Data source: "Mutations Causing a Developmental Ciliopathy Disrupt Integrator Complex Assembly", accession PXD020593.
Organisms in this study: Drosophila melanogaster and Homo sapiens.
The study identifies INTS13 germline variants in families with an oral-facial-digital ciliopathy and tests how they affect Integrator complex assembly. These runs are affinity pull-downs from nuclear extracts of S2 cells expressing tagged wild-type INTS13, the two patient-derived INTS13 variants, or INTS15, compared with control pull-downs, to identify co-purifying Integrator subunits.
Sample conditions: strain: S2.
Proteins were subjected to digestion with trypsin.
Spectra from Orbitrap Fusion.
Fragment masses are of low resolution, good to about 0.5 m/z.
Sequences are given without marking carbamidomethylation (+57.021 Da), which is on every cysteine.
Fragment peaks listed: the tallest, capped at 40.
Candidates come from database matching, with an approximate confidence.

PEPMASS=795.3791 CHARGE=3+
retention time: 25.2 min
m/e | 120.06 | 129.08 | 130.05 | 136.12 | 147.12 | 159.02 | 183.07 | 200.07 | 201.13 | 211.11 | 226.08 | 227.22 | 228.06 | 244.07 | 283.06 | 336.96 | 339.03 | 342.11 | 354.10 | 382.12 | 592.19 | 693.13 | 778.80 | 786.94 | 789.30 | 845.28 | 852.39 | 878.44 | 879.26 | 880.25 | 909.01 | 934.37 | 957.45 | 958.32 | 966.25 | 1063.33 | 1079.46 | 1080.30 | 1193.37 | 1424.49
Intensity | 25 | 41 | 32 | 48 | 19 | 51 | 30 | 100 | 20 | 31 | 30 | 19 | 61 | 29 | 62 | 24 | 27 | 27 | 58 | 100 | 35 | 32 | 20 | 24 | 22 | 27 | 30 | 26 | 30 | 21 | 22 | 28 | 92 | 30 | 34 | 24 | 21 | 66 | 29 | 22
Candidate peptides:
1. NLNEPLMTYQYHSDFIEAAK (0.90)
Elemental formula: C107H158N26O34S
Calculated monoisotopic mass: 2383.1154 Da
Precursor mass error: +0.0 ppm
Explained intensity: 40%
Backbone bonds with an ion: 7 of 19
Protein match: Rho GTPase-activating protein Graf (Graf, X2JDY8)
Position in protein: 480-499
Protein's organism: Drosophila melanogaster
Observed mass: 2383.115 Da
Peak annotations: 200.07 a2 or y2-H2O, 957.45 y16^2, 228.06 b2, 136.12 Y immonium, 129.08 y1-H2O, 211.11 b2-NH3, 852.39 y14^2, 342.11 b3, 845.28 b14-H2O^2 or b14-NH3^2, 120.06 F immonium, 786.94 y13^2, 789.30 parent-H2O^3, 909.01 y15^2, 1079.46 y18^2, 147.12 y1